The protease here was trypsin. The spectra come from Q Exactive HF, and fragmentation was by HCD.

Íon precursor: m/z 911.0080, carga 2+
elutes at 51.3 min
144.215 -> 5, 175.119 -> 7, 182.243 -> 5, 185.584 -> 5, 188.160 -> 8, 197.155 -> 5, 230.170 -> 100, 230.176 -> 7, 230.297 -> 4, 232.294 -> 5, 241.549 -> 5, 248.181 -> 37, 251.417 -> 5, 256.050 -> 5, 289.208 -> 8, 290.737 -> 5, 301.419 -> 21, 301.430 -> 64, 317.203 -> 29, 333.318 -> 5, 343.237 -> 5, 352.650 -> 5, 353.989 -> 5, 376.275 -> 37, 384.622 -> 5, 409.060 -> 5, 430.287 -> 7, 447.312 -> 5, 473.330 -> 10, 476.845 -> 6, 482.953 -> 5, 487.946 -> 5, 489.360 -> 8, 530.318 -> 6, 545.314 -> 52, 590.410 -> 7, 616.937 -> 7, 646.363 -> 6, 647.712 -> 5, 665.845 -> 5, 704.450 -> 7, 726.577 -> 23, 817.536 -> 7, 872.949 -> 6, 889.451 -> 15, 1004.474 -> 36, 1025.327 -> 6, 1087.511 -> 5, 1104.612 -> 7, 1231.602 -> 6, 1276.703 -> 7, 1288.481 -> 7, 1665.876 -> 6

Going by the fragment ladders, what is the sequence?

Precursor at m/z 911.0080 and 2+, hence neutral mass 1820.001 Da.

y-ion ladder, read starting at the C-terminus, from H2O plus a proton (19.018):
y1 376.275: +357.257 = K(+229.16)
y2 489.360: +113.085 = L/I
y3 590.410: +101.050 = T
y4 704.450: +114.040 = N
y5 817.536: +113.086 = L/I
y(n) 1104.612: +287.076 = a gap (residues unknown)
y(n) 1276.703: +172.091 = tentatively A + T, order unknown
What remains between the final y ion and the whole peptide (MH+)? 544.31 = a gap (residues unknown)

Reading the b ions from the N-terminus, with a proton (1.007) as the start:
b1 317.203: +316.196 = S with the terminal +229.16
b2 430.287: +113.084 = L/I
b3 545.314: +115.027 = D
b4 646.363: +101.049 = T
b(n) 889.451: +243.088 = tentatively D + Q, or E + N, or G + W, order unknown
b(n) 1004.474: +115.023 = D
b(n) 1231.602: +227.128 = tentatively A + R, or L/I + N, or Q + V, order unknown
The whole peptide (MH+ - H2O) lies 571.40 above the last b ion, matching a gap (residues unknown)

b 646.363 plus y 1104.612 differs from the neutral mass plus two protons by 71.04 = A
b 889.451 plus y 1104.612 differs from the neutral mass plus two protons by 172.05 = tentatively D + G, order unknown

What the steps support is (tmt)-SLDTA[gap 172.05]DLNTLK(tmt); they leave the rest open. I and L are not distinguished.

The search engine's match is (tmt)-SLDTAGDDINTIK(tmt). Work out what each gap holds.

172.05 = GD (calculated 172.048)
Peptide mass: 1819.993 Da (calculated).

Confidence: 99%
Ion assignments: 230.170 tag ion | 545.314 b3 | 376.275 y1 | 1004.474 b8 | 317.203 b1 | 889.451 b7 | 489.360 y2 | 289.208 a1 | 817.536 y5 | 704.450 y4 | 590.410 y3 | 1104.612 y8 | 430.287 b2 | 1276.703 y10 | 646.363 b4 | 1231.602 b10